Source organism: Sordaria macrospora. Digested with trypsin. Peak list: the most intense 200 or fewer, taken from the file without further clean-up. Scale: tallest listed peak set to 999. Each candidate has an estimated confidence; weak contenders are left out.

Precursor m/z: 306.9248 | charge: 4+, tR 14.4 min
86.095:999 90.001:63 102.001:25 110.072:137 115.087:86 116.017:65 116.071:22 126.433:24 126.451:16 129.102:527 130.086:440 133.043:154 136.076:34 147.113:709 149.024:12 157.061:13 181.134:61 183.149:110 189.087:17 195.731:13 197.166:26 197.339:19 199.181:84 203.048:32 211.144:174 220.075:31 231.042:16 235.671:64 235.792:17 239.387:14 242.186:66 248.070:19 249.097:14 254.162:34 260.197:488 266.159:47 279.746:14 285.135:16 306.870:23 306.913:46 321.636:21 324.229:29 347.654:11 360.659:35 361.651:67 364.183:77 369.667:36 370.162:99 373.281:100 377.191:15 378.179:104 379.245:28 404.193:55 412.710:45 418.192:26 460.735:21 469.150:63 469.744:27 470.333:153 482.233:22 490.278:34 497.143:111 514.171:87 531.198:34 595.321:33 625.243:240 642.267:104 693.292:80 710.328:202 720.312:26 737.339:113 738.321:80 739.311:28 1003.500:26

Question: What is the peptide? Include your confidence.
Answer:
- C(+57.02)SEHKIPLIK [0.99]

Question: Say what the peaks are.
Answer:
m/z 86.095: imm(L/I)
m/z 110.072: imm(H)
m/z 129.102: y1-H2O+
m/z 130.086: y1-NH3+
m/z 133.043: a1+
m/z 147.113: y1+
m/z 183.149: int IP-CO
m/z 211.144: int IP
m/z 220.075: a2+
m/z 235.671: y4++
m/z 242.186: y2-H2O+
m/z 248.070: b2+
m/z 260.197: y2+
m/z 266.159: int HK
m/z 321.636: b5++
m/z 324.229: int IPL
m/z 369.667: b6-NH3++
m/z 373.281: y3+
m/z 378.179: b6++
m/z 379.245: int HKI
m/z 418.192: b7-NH3++
m/z 470.333: y4+
m/z 482.233: int SEHK
m/z 514.171: b4+
m/z 625.243: b5-NH3+
m/z 642.267: b5+
m/z 737.339: b6-H2O+
m/z 738.321: b6-NH3+

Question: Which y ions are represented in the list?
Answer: y1, y2, y3 and y4.